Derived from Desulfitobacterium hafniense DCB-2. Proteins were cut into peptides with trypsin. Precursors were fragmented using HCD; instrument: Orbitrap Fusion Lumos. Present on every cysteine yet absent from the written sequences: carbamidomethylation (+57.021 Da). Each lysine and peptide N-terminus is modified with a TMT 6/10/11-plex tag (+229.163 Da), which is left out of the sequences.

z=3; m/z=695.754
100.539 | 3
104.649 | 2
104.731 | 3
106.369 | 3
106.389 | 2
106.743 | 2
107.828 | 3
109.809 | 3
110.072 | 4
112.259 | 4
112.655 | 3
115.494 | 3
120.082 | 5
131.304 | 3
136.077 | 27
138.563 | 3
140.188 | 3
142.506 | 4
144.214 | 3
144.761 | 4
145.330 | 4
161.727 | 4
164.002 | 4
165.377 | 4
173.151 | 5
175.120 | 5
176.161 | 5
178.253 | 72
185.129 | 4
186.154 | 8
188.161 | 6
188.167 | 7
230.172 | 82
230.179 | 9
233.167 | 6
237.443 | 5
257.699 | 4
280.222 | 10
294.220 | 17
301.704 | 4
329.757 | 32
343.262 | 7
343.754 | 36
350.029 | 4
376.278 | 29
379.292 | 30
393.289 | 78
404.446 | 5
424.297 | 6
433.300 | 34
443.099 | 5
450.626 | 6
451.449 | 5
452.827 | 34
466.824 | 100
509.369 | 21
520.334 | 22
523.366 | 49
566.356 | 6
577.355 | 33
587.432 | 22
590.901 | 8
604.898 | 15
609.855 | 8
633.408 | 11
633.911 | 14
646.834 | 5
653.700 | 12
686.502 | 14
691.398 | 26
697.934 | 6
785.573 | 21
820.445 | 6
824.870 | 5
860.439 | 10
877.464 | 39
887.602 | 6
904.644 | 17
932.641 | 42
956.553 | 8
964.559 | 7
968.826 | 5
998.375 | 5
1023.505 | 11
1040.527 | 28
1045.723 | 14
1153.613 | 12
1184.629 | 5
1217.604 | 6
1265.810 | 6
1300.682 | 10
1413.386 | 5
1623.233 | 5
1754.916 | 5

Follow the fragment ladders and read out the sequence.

Since the precursor at m/z 695.754 has charge 3+, its neutral mass is 2084.240 Da.

Stepping through the y ions from the C-terminus, beginning from water plus a proton (19.018):
y1 376.278: +357.260 = K(+229.16)
y2 433.300: +57.022 = G
y3 520.334: +87.034 = S
y4 577.355: +57.021 = G
y5 691.398: +114.043 = N
y6 820.445: +129.047 = E
y7 877.464: +57.019 = G
y8 1040.527: +163.063 = Y
y9 1153.613: +113.086 = L/I
y10 1300.682: +147.069 = F
MH+ - last y ion: 784.57 = a gap, not read here

With a proton (1.007) as the starting point, the b ladder from the N-terminus reads:
b1 587.432: +586.425 = K(+229.16) with the terminal +229.16
b2 686.502: +99.070 = V
b3 785.573: +99.071 = V
b4 932.641: +147.068 = F
b5 1045.723: +113.082 = L/I
b7 1265.810: +220.087 = perhaps G + Y (order unknown)

So the match is KVVFIYGENGSGK, and its mass works out to 2084.224 Da. The mass differences alone cannot distinguish L from I.

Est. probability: 0.99
Explained peaks:
immonium F: 120.082
immonium Y: 136.077
whole tag: 230.172
b_1 2+: 294.220
b_2 2+: 343.754
y_1: 376.278
b_3 2+: 393.289
y_2: 433.300
b_4 2+: 466.824
y_3: 520.334
b_5 2+: 523.366
y_4: 577.355
b_1: 587.432
b_6 2+: 604.898
b_7 2+: 633.408
b_7 2+ iso1: 633.911
b_2: 686.502
y_5: 691.398
b_8 2+: 697.934
b_3: 785.573
y_6: 820.445
y_7-NH3: 860.439
y_7: 877.464
a_4: 904.644
b_4: 932.641
y_8-NH3: 1023.505
y_8: 1040.527
b_5: 1045.723
y_9: 1153.613
b_7: 1265.810
y_10: 1300.682